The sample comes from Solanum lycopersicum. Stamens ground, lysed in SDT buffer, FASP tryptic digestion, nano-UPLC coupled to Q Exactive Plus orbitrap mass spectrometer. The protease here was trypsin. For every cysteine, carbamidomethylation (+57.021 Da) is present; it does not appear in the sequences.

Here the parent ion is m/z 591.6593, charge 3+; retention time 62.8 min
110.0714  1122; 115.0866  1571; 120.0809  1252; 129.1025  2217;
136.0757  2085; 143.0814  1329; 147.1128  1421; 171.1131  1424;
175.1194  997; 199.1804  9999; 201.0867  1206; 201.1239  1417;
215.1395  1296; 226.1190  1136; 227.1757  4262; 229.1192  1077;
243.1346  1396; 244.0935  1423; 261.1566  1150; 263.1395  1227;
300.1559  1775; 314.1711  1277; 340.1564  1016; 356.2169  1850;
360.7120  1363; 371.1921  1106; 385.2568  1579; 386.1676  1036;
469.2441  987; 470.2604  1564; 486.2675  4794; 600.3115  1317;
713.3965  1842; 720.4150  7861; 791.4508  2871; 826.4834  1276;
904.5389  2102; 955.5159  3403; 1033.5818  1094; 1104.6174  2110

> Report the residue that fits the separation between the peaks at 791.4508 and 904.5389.
Gap: 113.0881 | Match: leucine or isoleucine (L/I) | Residue mass: 113.0841

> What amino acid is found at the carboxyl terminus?
R = arginine.

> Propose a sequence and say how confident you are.
AAQDIAVAELAPTHPIR
ID confidence: almost certain, 99%
Close rivals: none in contention

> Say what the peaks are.
m/z 720.4150: y6
m/z 791.4508: y7
m/z 1104.6174: y10
m/z 904.5389: y8
m/z 300.1559: int. DIA
m/z 385.2568: y3
m/z 115.0866: a2
m/z 360.7120: y6²⁺
m/z 143.0814: b2
m/z 314.1711: int. AEL
m/z 110.0714: immonium H
m/z 371.1921: int. AVAE
m/z 1033.5818: y9
m/z 386.1676: b4
m/z 175.1194: y1
Likely co-fragmented peptide: LIEILNPQNK/2 at m/z 591.35, with y1 147.1128, b2 227.1757, y2 261.1566, b3 356.2169, y4 486.2675, y5 600.3115, y6 713.3965, y7 826.4834, y8 955.5159